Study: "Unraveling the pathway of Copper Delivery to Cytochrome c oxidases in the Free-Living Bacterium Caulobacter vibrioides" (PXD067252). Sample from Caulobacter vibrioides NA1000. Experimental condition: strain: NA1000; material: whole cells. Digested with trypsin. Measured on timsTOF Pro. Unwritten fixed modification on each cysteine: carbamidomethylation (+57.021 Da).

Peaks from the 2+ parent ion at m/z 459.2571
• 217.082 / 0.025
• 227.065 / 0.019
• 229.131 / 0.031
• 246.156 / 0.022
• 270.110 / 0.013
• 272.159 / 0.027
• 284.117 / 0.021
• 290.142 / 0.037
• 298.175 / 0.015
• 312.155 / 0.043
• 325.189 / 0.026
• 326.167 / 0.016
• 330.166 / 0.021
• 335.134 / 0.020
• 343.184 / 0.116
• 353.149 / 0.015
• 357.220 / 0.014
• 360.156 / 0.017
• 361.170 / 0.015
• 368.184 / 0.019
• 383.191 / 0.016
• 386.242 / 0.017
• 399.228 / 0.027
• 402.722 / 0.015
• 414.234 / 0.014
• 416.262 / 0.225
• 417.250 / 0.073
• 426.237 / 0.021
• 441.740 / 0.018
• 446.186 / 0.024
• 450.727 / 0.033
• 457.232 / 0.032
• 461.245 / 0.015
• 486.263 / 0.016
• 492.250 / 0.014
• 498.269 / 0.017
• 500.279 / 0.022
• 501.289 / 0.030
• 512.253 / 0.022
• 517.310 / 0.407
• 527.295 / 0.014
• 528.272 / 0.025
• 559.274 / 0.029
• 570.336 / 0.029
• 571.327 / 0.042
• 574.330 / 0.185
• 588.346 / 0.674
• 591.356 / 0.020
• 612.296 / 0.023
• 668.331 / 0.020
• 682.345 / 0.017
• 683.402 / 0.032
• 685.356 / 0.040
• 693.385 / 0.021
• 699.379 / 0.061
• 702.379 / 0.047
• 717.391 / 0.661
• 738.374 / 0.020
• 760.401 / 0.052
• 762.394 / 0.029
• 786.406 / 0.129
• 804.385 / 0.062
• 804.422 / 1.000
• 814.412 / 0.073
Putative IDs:
1. ISEATGLAR (prob. 99%)
Modified residues: none
Explained intensity: 70%
Bonds covered: 7 of 8
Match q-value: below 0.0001
Source protein: Nitrogen assimilation regulatory protein ntrX (ntrX, A0A0H3C963)
Position in protein: 328-336
Taxon: Caulobacter vibrioides
Observed mass: 916.500 Da
Residues the ladder does not order: A8-R9
Peak labels: 217.082 int. SE | 229.131 y2-NH3 | 246.156 y2 | 272.159 int. TGL | 312.155 b3-H2O | 330.166 b3 | 383.191 b4-H2O | 416.262 y4 | 500.279 y5-NH3 | 517.310 y5 | 559.274 b6 | 570.336 y6-H2O | 588.346 y6 | 699.379 y7-H2O | 717.391 y7 | 786.406 y8-H2O | 804.422 y8